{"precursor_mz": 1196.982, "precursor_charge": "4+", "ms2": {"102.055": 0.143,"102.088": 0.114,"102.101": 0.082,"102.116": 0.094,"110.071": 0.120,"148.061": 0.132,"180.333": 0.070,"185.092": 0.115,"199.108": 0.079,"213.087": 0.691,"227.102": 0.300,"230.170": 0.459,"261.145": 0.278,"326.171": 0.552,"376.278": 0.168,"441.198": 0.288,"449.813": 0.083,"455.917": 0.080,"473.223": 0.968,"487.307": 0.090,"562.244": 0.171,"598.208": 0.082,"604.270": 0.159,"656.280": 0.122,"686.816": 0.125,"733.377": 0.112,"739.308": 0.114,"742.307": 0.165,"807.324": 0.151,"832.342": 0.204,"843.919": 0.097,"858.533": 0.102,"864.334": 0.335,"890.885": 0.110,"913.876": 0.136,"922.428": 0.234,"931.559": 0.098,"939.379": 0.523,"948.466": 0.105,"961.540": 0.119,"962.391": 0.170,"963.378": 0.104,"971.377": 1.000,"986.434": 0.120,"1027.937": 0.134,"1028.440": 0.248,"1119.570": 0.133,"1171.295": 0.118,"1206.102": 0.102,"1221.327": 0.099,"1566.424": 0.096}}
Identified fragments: 148.06 (y1) | 261.15 (y2) | 473.22 (y4) | 604.27 (y5) | 961.54 (y6) | 986.43 (b6) | 562.24 (b7^2+) | 656.28 (b9^2+) | 742.31 (b11^2+) | 864.33 (b13^2+) | 913.88 (b14^2+) | 971.38 (b15^2+) | 1027.94 (b16^2+) | 922.43 (b6-CH4SO) | 962.39 (b15-H2O^2+) | 733.38 (internal DEK(+229.16)M) | 102.06 (imm E) | 110.07 (imm H) | 1028.44 (b16^2+ iso1)
Putative peptide: (+229.16)-FSEM(+15.99)MDHMGGDEDVDLPEVDGADDDSQDS(+79.97)DDEK(+229.16)MPDLE, 40%; (+229.16)-FSEM(+15.99)MDHMGGDEDVDLPEVDGADDDS(+79.97)QDSDDEK(+229.16)MPDLE, 30%; (+229.16)-FSEMM(+15.99)DHMGGDEDVDLPEVDGADDDS(+79.97)QDSDDEK(+229.16)MPDLE, 20%
Same sequence; the site is what is uncertain.
Observed mass: 4783.899 Da

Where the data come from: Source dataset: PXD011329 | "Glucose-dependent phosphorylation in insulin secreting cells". Sampled organism(s): Rattus norvegicus. The proteins had been digested by trypsin. Acquisition instrument: LTQ Orbitrap Elite.